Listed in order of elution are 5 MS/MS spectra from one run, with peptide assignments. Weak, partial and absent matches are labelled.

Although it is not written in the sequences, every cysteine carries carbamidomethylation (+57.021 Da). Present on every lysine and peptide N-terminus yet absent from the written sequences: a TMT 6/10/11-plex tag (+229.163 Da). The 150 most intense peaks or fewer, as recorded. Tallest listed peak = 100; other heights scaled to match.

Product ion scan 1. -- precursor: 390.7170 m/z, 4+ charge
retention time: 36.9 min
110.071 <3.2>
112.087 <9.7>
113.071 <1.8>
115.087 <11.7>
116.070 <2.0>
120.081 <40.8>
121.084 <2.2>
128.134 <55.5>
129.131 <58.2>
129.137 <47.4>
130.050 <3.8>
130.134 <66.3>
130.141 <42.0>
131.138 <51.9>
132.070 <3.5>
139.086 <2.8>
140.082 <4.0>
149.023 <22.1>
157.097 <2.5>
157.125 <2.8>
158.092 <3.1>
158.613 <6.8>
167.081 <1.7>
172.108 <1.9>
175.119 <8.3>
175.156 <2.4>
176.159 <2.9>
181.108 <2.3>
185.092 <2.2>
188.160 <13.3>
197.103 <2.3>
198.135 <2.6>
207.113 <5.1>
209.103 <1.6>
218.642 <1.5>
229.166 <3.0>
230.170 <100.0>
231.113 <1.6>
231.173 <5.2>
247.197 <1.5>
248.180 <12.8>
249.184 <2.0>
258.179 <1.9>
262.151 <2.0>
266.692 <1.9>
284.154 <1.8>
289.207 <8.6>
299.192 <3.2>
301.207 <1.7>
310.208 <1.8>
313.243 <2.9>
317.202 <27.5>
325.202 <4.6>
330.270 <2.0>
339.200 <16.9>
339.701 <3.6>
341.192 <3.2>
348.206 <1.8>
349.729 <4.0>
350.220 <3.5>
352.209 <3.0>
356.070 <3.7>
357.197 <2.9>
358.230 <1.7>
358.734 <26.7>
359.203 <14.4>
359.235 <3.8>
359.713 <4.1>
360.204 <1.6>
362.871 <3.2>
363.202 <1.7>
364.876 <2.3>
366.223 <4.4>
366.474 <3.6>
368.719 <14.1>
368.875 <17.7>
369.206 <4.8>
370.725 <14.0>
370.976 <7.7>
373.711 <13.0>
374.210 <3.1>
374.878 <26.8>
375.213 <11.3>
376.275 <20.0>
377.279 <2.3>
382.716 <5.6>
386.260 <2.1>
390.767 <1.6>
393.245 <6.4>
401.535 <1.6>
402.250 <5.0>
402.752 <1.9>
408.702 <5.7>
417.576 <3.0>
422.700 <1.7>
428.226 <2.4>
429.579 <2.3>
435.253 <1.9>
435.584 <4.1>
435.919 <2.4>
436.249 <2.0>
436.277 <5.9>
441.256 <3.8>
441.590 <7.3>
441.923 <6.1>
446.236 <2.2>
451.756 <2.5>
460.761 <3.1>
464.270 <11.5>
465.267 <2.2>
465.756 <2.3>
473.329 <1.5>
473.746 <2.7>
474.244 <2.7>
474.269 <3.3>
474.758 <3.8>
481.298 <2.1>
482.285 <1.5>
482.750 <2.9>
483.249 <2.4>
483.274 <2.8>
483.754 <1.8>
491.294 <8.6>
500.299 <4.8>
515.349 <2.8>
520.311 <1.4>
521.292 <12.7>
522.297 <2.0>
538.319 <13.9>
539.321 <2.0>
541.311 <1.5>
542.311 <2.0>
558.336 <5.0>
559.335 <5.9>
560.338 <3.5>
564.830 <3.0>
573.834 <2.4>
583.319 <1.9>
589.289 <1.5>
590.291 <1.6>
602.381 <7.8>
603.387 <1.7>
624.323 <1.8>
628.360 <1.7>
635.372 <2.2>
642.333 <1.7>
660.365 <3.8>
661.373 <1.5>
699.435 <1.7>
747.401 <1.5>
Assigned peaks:
intact tag 230.17
reporter 130.13
reporter 129.13
reporter 128.13
reporter 131.14
reporter 129.14
reporter 130.14
F immonium 120.08
b1 317.20
y4(2+) 358.73
y1 376.28
b4(2+) 339.20
b5-98(2+) 373.71
b3 521.29
b2 464.27
R-17 immonium 112.09
a1 289.21
y3-17 602.38
y5-98(2+) 393.25
a2 436.28
intact tag 13C 231.17
p-98(4+) 366.22
y4-18(2+) 349.73
y4(2+) 13C 359.24
b4-17 660.37
p-98(4+) 13C 366.47
b4(2+) 13C 339.70
y4-17(2+) 350.22
internal-PSR 341.19
b5-98(2+) 13C 374.21
y2-17 515.35
y1 13C 377.28
b7-98(2+) 465.76
F immonium 13C 121.08
b3 13C 522.30
y2(2+) 266.69
y2-17(2+) 258.18
y3(2+) 310.21
b5(2+) 422.70
y3-17 13C 603.39
y4-17 699.44
b4-17 13C 661.37
Proposed sequence: SFGRS(+79.97)PSRK
Match confidence: very high, 98%
Other candidates: none in contention
PTMs: phosphorylation on S5
Molecular formula: C59[13C]8H113N18[15N]2O20P
Protein match: Zinc finger C3H1 domain-containing protein (ZFC3H1, O60293)
Order not fixed by the main ion series: none

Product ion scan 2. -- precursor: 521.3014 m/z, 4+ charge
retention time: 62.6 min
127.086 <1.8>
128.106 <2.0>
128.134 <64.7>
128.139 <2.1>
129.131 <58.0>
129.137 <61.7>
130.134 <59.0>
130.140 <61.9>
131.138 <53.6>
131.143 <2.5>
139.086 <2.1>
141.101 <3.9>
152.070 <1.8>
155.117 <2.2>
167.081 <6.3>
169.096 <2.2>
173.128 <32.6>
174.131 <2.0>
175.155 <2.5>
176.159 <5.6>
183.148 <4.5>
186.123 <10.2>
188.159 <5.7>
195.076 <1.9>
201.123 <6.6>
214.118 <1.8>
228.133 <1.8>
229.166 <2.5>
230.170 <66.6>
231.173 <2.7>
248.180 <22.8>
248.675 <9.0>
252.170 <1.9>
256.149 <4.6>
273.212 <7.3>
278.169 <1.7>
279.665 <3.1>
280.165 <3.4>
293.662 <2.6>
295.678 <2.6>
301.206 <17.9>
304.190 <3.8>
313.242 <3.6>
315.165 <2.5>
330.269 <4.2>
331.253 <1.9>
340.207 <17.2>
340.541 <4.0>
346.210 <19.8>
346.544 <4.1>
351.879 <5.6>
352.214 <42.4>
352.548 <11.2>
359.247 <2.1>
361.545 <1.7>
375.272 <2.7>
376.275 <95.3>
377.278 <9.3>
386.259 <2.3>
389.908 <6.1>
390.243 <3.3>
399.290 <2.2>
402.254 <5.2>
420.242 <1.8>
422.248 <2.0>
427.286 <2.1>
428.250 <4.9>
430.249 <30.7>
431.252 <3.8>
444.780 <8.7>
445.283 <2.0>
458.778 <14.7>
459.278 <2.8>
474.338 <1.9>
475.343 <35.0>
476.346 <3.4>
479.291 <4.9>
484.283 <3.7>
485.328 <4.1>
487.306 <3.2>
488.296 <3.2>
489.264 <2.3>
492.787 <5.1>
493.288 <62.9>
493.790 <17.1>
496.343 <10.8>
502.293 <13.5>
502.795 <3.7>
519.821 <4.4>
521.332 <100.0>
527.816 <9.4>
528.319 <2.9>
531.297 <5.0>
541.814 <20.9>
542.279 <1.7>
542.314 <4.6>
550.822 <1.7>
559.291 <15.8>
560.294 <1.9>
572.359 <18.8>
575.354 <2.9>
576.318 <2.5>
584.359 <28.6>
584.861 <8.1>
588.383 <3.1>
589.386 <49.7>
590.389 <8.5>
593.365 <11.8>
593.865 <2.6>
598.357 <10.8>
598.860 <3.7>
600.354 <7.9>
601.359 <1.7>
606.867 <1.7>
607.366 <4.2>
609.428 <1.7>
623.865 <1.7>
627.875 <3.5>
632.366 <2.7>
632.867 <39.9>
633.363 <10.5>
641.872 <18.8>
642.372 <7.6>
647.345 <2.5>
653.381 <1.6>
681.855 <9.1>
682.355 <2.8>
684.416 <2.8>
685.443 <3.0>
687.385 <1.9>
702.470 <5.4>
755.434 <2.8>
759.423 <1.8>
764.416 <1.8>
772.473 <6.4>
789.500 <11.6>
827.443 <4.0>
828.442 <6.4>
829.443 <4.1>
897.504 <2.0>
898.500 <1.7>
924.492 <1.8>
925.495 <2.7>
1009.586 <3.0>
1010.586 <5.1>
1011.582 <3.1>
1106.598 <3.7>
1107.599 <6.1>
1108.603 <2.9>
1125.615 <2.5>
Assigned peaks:
y1 376.28
intact tag 230.17
reporter 128.13
b5-98(2+) 493.29
reporter 130.14
reporter 129.14
reporter 130.13
reporter 129.13
reporter 131.14
y3 589.39
y2 475.34
internal-IS-28 173.13
b2 430.25
b6-98(2+) 541.81
y3-17 572.36
b8-98(2+) 641.87
b1 301.21
b5-98(2+) 13C 493.79
b3 559.29
b4(2+) 458.78
y5 789.50
b7-98(2+) 598.36
internal-NV-28 186.12
y1 13C 377.28
b8-18(2+) 681.86
y3 13C 590.39
b8-98(2+) 13C 642.37
a1 273.21
internal-IS 201.12
y5-17 772.47
y4 702.47
a2 402.25
a3 531.30
internal-ISIN 428.25
b6-98(2+) 13C 542.31
b2 13C 431.25
b7-98(2+) 13C 598.86
y2 13C 476.35
internal-EK 487.31
y4-17 685.44
b8-18(2+) 13C 682.36
b4(2+) 13C 459.28
b10-98(2+) 755.43
intact tag 13C 231.17
b7(2+) 647.35
internal-SIN 315.17
reporter 131.14
y1-17 359.25
reporter 128.14
internal-IS-28 13C 174.13
b3 13C 560.29
internal-IN 228.13
internal-NV 214.12
b5(2+) 542.28
Proposed sequence: AEEKS(+79.97)PISINVK
Match confidence: very high, 99%
Other candidates: none in contention
PTMs: phosphorylation on S5
Molecular formula: C81[13C]12H160N18[15N]3O29P
Protein match: Cyclin-L1 (CCNL1, Q9UK58)
Order not fixed by the main ion series: P6-I7

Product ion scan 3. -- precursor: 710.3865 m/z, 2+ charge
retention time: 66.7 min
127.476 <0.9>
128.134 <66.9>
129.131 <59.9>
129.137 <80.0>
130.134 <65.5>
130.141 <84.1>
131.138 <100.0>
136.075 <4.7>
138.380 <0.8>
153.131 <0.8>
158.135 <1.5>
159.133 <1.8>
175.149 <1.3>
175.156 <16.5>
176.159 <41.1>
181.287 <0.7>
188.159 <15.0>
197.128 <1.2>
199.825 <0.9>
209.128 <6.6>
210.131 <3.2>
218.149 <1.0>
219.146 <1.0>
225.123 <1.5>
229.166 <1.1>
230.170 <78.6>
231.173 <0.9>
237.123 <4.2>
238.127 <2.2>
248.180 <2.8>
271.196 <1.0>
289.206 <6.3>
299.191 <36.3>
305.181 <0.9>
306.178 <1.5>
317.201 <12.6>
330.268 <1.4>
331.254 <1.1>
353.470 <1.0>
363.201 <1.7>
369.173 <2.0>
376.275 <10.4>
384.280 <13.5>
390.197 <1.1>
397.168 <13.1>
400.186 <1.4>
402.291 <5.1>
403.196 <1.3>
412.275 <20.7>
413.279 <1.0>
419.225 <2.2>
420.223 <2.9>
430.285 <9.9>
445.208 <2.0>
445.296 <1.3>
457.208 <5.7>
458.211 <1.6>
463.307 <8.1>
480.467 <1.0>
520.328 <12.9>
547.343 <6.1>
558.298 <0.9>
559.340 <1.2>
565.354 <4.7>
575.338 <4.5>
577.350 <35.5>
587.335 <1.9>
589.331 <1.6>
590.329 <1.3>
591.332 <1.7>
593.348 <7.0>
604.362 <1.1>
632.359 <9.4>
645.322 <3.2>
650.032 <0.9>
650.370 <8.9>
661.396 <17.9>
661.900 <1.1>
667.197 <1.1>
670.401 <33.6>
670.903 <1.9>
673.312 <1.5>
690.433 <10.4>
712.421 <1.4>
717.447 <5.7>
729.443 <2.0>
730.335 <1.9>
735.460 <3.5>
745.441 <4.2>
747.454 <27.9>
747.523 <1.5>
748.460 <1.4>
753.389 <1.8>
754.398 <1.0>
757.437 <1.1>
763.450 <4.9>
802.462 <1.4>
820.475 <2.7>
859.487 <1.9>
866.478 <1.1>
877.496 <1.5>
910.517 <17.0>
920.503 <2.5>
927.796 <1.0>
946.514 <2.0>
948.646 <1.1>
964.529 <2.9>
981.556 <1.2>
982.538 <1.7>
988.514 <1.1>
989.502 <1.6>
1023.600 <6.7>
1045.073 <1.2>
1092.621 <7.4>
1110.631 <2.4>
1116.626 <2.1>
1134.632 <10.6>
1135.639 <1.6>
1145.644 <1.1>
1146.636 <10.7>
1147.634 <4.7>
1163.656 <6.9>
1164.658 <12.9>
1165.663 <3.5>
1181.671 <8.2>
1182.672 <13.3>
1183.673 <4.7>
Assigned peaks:
reporter 131.14
reporter 130.14
reporter 129.14
intact tag 230.17
reporter 128.13
reporter 130.13
reporter 129.13
y4 577.35
y6 747.45
b2-98 412.28
p-98(2+) 661.40
y7 910.52
b1 397.17
y3 520.33
y1 376.28
y5 690.43
b4-98 632.36
y2 463.31
y8 1023.60
Y immonium 136.08
b3-98 575.34
b5-98 745.44
a3 645.32
a1 369.17
b8-98 946.51
y6-18 729.44
b7-98 859.49
b4 730.34
b3 673.31
y6 13C 748.46
b6-98 802.46
y2-18 445.30
y4-18 559.34
p-98(2+) 13C 661.90
b2-98 13C 413.28
intact tag 13C 231.17
Proposed sequence: S(+79.97)LYGLGGSK
Match confidence: very high, 99%
Other candidates: none in contention
PTMs: phosphorylation on S1
Molecular formula: C55[13C]8H105N12[15N]2O20P
Order not fixed by the main ion series: none

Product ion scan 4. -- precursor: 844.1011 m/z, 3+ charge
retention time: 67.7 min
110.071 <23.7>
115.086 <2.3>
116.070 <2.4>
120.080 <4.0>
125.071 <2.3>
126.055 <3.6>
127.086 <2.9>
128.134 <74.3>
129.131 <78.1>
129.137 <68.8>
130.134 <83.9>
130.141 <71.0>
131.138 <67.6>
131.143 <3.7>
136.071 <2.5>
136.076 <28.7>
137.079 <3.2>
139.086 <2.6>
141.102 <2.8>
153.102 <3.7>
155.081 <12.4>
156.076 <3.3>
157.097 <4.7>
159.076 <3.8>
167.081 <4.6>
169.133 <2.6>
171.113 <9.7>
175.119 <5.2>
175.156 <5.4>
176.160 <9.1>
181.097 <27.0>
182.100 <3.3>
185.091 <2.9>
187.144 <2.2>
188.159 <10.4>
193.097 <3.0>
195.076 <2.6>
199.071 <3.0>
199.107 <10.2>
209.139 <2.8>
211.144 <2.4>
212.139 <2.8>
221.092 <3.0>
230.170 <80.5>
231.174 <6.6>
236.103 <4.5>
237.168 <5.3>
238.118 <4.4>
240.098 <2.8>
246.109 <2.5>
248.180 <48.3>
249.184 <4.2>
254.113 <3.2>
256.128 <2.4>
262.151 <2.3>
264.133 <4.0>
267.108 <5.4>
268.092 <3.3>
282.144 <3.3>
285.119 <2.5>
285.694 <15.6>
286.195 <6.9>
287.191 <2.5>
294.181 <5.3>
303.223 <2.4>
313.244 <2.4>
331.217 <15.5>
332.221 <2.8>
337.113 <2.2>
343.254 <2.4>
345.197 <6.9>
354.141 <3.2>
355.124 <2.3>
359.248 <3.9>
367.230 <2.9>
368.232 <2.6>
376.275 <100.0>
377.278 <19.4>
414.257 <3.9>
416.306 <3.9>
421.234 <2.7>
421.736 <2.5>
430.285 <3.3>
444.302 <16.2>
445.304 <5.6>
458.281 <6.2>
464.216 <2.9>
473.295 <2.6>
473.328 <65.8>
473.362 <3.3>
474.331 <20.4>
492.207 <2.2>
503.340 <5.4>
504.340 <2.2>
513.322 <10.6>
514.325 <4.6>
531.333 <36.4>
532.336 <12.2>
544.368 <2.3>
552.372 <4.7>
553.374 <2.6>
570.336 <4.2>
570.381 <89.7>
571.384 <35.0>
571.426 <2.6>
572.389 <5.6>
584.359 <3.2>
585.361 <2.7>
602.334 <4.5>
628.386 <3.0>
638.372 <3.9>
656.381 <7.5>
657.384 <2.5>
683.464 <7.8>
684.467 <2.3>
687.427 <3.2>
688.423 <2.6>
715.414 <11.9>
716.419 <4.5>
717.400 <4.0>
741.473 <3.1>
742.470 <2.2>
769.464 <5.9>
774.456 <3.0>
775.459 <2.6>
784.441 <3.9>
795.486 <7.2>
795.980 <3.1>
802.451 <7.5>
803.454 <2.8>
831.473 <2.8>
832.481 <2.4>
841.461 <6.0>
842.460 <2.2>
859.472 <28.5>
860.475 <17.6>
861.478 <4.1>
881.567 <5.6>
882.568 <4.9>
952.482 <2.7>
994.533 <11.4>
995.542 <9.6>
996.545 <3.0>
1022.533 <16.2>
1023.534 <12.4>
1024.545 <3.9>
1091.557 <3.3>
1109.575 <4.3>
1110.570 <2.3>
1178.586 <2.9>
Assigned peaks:
y1 376.28
y3 570.38
reporter 130.13
intact tag 230.17
reporter 129.13
reporter 128.13
reporter 130.14
reporter 129.14
reporter 131.14
y2 473.33
b3 531.33
y3 13C 571.38
Y immonium 136.08
b7 859.47
internal-PT-18 181.10
y2 13C 474.33
y1 13C 377.28
b7 13C 860.48
b2 444.30
b8 1022.53
y3(2+) 285.69
b1 331.22
b8 13C 1023.53
b3 13C 532.34
b5 715.41
a8 994.53
b3-18 513.32
internal-PT 199.11
internal-PT-28 171.11
a8 13C 995.54
y4 683.46
b6 802.45
y3(2+) 13C 286.20
intact tag 13C 231.17
b7-18 841.46
y3 13C2 572.39
b2 13C 445.30
y6 881.57
a3 503.34
y2(2+) 237.17
y6 13C 882.57
internal-SP-28 157.10
y3-18 552.37
internal-SP-18 167.08
b3-18 13C 514.33
b5 13C 716.42
b9 1109.58
b7 13C2 861.48
y1-17 359.25
b6-18 784.44
b8 13C2 1024.55
a2 416.31
reporter 131.14
internal-PT-18 13C 182.10
b9-18 1091.56
Y immonium 13C 137.08
a5 687.43
internal-GY 221.09
b4 628.39
internal-GY-28 193.10
a6 774.46
a8 13C2 996.55
internal-SP 185.09
b10-18 1178.59
b6 13C 803.45
a7 831.47
b1 13C 332.22
y3-18 13C 553.37
a6 13C 775.46
internal-LP 211.14
a1 303.22
a7 13C 832.48
y4 13C 684.47
b9 13C 1110.57
a3 13C 504.34
b7-18 13C 842.46
internal-PSSGY 492.21
Proposed sequence: TLSPSSGYSSQSGT(+79.97)PTLPPK
Match confidence: moderate, 65%
Other candidates: TLSPSSGYSSQS(+79.97)GTPTLPPK - very low, 20%; TLSPSSGYSS(+79.97)QSGTPTLPPK - very low, 10%
Protein match: NHS-like protein 3 (NHSL3, Q9P206)

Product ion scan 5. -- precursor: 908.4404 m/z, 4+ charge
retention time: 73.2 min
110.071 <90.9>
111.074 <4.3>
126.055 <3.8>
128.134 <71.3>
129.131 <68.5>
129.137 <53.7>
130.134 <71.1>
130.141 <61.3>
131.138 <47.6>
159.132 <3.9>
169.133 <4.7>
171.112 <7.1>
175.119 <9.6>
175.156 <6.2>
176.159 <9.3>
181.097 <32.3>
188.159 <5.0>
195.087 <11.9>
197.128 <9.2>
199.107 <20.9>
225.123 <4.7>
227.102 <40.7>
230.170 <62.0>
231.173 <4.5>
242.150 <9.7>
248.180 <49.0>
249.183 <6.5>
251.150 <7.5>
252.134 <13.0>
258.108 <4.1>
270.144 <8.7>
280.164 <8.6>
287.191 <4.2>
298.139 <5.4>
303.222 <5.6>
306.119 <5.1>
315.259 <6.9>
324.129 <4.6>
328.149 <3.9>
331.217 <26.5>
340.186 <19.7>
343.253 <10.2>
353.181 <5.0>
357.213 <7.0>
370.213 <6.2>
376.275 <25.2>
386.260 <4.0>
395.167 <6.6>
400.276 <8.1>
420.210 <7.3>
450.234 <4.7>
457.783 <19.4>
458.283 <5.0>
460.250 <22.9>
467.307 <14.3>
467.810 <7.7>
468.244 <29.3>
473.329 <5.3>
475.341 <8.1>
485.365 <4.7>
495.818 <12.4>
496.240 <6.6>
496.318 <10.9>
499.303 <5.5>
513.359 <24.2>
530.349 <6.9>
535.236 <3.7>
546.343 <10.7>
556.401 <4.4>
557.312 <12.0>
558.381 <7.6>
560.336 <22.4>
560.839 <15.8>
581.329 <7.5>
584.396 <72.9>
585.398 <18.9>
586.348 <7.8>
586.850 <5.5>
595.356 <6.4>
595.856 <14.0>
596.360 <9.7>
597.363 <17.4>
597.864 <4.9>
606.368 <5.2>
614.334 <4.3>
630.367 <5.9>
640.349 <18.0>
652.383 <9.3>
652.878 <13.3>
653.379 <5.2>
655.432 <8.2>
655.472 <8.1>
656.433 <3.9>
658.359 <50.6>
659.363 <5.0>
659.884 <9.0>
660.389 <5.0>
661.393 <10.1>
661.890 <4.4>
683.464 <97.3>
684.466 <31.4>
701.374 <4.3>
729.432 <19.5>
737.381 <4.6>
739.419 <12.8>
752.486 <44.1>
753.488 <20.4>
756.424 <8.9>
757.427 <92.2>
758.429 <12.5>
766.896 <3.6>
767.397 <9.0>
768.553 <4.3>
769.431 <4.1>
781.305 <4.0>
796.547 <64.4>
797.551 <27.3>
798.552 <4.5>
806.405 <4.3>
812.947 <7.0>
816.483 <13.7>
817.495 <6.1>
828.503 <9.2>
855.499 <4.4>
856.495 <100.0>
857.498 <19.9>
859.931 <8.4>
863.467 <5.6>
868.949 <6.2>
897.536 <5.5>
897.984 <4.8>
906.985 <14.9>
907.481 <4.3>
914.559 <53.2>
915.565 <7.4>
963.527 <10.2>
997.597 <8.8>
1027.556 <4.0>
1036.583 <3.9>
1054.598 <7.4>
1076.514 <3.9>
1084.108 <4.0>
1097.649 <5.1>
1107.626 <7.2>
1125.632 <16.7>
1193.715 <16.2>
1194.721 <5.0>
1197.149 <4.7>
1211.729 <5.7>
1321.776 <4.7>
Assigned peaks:
b5 683.46
H immonium 110.07
b4 584.40
reporter 128.13
reporter 130.13
reporter 129.13
b6 796.55
intact tag 230.17
reporter 130.14
reporter 129.14
reporter 131.14
y5-64 752.49
b5 13C 684.47
b6 13C 797.55
y1 376.28
b3 513.36
b9(2+) 560.34
y5-64 13C 753.49
b4 13C 585.40
b9(2+) 13C 560.84
b7(2+) 467.31
b10(2+) 595.86
y5 816.48
b8(2+) 495.82
b8(2+) 13C 496.32
b1 343.25
b10(2+) 13C 596.36
internal-GLA 242.15
b11(2+) 659.88
y4-64 655.43
a5 655.47
b2 400.28
y2 475.34
b7(2+) 13C 467.81
y3-64 558.38
a1 315.26
internal-HGEA 395.17
internal-HGE-18 306.12
b11(2+) 13C 660.39
a3 485.37
internal-HGE 324.13
intact tag 13C 231.17
b6 13C2 798.55
a4 556.40
a6 768.55
H immonium 13C 111.07
internal-GEA 258.11
y4-64 13C 656.43
Proposed sequence: LGLAVIHGEAQCTELDMDDGRHS(+79.97)PPM(+15.99)VK
Match confidence: moderate, 75%
Other candidates: LGLAVIHGEAQCT(+79.97)ELDMDDGRHSPPM(+15.99)VK - very low, 20%
Protein match: Phosphoribosyl pyrophosphate synthase-associated protein 1 (PRPSAP1, Q14558)

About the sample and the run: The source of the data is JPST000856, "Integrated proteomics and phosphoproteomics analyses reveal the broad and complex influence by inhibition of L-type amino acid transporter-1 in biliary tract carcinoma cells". The sample was sourced from Homo sapiens. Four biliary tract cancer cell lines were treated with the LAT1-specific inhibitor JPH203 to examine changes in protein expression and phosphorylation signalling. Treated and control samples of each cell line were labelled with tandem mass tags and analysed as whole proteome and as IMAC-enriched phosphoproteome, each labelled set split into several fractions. Experimental condition: strain: KKU-213; material: biliary tract cancer cells; extract: IMAC phosphopeptide enrichment. The peptides result from digestion with trypsin. Data were collected on Q Exactive.